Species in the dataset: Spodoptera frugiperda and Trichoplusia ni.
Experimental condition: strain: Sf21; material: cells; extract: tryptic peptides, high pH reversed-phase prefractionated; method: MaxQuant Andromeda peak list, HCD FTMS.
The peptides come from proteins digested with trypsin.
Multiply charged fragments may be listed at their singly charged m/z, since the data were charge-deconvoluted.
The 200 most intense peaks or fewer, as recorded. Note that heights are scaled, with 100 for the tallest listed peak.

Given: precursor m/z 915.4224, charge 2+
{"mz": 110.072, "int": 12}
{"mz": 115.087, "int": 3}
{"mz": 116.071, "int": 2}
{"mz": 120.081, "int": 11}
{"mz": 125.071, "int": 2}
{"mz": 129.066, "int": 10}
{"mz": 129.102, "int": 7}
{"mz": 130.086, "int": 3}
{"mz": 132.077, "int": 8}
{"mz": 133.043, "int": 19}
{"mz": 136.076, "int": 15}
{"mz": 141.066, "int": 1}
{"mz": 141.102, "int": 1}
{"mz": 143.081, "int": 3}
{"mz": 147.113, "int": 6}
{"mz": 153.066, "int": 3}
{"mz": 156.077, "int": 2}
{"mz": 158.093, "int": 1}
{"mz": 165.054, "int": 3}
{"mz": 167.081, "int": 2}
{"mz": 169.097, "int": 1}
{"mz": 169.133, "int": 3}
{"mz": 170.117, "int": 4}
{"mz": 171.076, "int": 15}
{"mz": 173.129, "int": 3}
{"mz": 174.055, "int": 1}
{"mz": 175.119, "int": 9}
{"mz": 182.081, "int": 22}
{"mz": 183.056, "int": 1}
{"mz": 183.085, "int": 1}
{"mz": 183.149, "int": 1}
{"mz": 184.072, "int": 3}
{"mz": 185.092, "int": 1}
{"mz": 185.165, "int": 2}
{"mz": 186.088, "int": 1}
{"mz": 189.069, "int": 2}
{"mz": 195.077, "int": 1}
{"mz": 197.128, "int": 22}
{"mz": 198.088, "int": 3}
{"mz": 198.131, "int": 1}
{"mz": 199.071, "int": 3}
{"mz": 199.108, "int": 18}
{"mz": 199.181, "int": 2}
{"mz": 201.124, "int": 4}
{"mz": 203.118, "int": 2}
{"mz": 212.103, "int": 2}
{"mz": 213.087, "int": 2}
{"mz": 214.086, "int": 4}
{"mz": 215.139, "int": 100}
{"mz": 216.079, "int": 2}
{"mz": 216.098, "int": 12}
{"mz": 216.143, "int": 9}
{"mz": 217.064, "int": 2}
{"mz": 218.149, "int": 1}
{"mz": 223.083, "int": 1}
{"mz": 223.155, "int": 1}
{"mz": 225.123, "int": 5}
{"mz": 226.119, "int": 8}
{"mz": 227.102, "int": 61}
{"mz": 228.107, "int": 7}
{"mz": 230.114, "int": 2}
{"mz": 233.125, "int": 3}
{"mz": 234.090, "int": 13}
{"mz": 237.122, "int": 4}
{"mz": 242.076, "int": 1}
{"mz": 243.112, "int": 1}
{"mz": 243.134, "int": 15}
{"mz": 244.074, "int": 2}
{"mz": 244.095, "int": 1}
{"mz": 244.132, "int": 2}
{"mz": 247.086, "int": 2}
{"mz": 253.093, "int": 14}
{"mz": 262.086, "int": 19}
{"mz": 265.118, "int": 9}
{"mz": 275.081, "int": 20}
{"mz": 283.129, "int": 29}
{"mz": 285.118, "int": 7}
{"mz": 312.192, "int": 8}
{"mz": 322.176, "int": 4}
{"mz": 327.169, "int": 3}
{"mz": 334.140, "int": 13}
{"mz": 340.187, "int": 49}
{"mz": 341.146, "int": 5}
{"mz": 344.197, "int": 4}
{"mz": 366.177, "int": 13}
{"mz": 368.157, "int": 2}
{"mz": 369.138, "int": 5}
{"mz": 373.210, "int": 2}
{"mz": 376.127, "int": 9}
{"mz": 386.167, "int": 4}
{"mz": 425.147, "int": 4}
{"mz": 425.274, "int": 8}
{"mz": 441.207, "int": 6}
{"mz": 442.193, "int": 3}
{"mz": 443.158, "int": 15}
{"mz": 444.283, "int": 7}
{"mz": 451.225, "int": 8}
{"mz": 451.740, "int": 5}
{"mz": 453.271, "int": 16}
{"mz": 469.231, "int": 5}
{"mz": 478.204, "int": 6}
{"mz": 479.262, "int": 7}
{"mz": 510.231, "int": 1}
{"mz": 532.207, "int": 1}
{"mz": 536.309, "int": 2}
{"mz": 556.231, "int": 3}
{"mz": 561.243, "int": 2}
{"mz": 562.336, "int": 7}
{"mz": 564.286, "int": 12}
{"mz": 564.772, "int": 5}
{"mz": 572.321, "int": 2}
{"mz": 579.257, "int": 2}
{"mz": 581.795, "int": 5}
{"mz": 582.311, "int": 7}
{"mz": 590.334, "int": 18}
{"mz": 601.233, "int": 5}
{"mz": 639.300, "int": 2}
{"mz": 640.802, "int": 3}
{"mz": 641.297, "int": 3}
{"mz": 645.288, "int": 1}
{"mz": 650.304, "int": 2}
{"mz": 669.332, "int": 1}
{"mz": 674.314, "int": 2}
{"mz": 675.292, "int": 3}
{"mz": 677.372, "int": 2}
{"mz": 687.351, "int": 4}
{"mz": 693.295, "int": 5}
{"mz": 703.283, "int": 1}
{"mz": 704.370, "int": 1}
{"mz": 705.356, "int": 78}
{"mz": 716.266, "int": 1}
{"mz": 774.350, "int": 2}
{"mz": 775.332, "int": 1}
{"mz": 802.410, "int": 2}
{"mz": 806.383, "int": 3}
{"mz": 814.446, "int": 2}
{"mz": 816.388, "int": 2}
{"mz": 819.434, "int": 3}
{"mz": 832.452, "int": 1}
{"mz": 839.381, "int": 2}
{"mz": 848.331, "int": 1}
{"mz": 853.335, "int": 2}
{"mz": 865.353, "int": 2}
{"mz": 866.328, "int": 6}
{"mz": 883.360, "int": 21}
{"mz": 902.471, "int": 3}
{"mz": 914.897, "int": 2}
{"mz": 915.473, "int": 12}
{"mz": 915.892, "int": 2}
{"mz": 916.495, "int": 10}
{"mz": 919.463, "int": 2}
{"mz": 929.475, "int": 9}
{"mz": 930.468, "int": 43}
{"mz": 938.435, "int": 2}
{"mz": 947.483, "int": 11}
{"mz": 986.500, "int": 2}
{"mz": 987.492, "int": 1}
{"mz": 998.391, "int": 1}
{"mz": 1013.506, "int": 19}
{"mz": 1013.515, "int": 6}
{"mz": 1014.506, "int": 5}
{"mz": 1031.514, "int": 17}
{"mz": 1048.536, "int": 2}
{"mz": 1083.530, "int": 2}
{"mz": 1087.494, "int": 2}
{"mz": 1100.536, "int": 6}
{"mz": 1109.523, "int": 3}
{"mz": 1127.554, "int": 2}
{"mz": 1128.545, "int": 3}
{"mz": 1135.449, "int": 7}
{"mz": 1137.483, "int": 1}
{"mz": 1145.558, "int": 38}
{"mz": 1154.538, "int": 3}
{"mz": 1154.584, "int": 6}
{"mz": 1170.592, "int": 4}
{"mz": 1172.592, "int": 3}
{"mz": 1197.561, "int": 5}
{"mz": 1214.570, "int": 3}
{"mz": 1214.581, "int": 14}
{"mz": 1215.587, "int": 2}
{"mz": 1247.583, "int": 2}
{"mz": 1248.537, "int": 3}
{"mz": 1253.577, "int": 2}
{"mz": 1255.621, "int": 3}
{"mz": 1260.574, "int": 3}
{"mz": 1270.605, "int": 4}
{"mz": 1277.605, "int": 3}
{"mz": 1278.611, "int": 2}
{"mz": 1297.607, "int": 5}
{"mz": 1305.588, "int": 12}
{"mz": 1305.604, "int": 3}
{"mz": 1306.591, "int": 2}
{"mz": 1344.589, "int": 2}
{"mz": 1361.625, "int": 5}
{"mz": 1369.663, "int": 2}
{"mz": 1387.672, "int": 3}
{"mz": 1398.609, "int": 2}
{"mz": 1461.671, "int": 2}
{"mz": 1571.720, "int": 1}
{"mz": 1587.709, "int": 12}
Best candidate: EIPEIIHDPQTNC[Carbamidomethyl]TY
Confidence in the match: very strong
PTMs: carbamidomethylation on C13 | Formula: C79H120N20O28S | Calculated monoisotopic mass: 1828.8302 Da | Error: +0.0 ppm | Cleavages seen: 11 of 14 | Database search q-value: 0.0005 | Observed mass: 1828.830 Da
Fragment ions:
  182.081 y1+
  283.129 y2+
  443.158 y3+
  883.360 y7+
  998.391 y8+
  1135.449 y9+
  1248.537 y10+
  1361.625 y11+
  1587.709 y13+
  243.134 b2+
  340.187 b3+
  469.231 b4+
  582.311 b5+
  832.452 b7+
  947.483 b8+
  1172.592 b10+
  1387.672 b12+
  265.118 y2-H2O+
  425.147 y3-H2O+
  865.353 y7-H2O+
  866.328 y7-NH3+
  1344.589 y11-NH3+
  225.123 b2-H2O+
  322.176 b3-H2O+
  814.446 b7-H2O+
  929.475 b8-H2O+
  1154.584 b10-H2O+
  1255.621 b11-H2O+
  1369.663 b12-H2O+
  215.139 a2+
  312.192 a3+
  341.146 internal DPQ
  366.177 internal IHD
  376.127 internal TNC[Carbamidomethyl]
  441.207 internal PQTN
  442.193 internal DPQT
  453.271 internal IPEI
  478.204 internal HDPQ
  479.262 internal IIHD
  590.334 internal PEIIH
  705.356 internal PEIIHD
  110.072 imm(H)
  133.043 imm(C(cam))
  136.076 imm(Y)
  183.085 y1+ isotope
  216.143 a2+ isotope